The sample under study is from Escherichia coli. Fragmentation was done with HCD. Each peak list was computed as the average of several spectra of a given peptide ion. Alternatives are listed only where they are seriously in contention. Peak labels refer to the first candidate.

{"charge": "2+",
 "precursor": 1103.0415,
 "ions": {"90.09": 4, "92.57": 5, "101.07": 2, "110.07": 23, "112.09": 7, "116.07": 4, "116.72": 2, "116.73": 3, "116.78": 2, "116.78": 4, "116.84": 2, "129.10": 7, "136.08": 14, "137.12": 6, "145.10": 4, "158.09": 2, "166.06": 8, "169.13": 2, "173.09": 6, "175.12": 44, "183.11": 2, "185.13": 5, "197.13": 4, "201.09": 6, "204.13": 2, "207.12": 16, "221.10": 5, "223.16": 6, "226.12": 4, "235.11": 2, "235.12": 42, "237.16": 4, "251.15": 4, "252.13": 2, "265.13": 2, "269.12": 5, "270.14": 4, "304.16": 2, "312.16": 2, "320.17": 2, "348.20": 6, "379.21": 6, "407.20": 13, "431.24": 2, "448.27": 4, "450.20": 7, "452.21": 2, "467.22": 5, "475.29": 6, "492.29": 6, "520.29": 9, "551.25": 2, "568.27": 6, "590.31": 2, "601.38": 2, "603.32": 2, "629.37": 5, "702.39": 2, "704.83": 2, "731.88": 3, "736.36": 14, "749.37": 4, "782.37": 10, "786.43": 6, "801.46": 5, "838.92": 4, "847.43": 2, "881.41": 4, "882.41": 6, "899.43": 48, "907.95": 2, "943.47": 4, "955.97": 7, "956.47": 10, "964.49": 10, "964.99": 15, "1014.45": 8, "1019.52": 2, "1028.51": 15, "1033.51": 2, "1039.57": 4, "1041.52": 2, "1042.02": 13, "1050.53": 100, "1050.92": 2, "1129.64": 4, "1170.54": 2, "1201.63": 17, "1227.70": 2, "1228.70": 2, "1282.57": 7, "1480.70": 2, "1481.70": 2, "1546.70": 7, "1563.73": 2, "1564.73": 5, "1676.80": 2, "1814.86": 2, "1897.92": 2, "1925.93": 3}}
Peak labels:
175.12: y1 +R
304.16: y2 +E
467.22: y3 +Y
568.27: y4 +T
736.36: y6 +PA
899.43: y7 +Y
1014.45: y8 +D
749.37: y12++
173.09: b2 +TA
270.14: b3 +P
407.20: b4 +H
520.29: b5 +I
158.09: y1-NH3
450.20: y3-NH3
551.25: y4-NH3
881.41: y7-H2O
1282.57: y10-NH3
1480.70: y12-NH3
252.13: b3-H2O
145.10: a2
379.21: a4
492.29: a5
348.20: int PHI
110.07: imm H
112.09: imm R-NH3
136.08: imm Y
1481.70: y12-NH3 isotope
Potential peptides:
  TAPHIM(cam)VVERDYPATYER, 99%
PTMs: carbamidomethylation on M6
Molecular formula: C97H149N27O30S
Theoretical neutral mass: 2204.0684 Da
Explained intensity: 35%
From protein: Respiratory nitrate reductase 1 alpha chain (narG, P09152)
Location: 882-899
Species: Escherichia coli